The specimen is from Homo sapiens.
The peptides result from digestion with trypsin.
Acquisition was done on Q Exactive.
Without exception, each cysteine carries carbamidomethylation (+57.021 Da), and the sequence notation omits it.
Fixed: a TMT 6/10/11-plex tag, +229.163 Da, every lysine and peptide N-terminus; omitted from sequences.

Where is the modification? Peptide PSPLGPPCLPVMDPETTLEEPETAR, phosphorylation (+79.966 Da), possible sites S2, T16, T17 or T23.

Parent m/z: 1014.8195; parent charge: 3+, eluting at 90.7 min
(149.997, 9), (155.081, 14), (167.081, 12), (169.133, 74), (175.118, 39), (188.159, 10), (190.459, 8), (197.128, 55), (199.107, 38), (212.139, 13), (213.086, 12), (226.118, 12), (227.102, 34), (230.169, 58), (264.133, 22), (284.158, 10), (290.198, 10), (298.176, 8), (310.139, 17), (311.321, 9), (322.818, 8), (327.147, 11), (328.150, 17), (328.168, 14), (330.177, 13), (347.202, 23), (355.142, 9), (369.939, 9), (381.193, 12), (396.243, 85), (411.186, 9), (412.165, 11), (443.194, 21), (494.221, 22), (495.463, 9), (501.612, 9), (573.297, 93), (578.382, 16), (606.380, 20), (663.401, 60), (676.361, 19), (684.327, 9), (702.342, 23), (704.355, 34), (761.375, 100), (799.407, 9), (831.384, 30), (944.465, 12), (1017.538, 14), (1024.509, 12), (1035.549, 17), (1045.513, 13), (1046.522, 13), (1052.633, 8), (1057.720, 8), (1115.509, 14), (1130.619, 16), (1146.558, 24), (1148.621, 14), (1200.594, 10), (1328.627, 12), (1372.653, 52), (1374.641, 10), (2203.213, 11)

The modification is assigned to S2: PS(+79.97)PLGPPCLPVMDPETTLEEPETAR. Placement on S2 fits b4 at 704.355, b5 at 761.375 and y12 at 1372.653; placement on T16 does not. S2 fits b4 at 704.355, b5 at 761.375 and y12 at 1372.653; the alternative, T17, fails to. The site that agrees with y5 at 573.297, b5 at 761.375 and y12 at 1372.653 is S2 and not T23.

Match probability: 99%
Identified fragments: internal GP (155.08) | internal PV-CO (169.13) | y1 (175.12) | internal PV (197.13) | internal PE-CO (199.11) | internal DP (213.09) | internal PE (227.10) | cleaved tag (230.17) | internal PET-H2O (310.14) | internal PET (328.15) | internal PVM (328.17) | y3-NH3 (330.18) | y3 (347.20) | internal PPC (355.14) | b2-H3PO4 (396.24) | internal GPPC (412.17) | internal PVMD (443.19) | b2 (494.22) | y5 (573.30) | b4-H3PO4 (606.38) | b5-H3PO4 (663.40) | a4 (676.36) | y6-H2O (684.33) | y6 (702.34) | b4 (704.36) | b5 (761.38) | y7 (831.38) | y8 (944.47) | b8-H3PO4 (1017.54) | y9 (1045.51) | y9 13C (1046.52) | b8 (1115.51) | b9-H3PO4 (1130.62) | y10 (1146.56) | y12 (1372.65)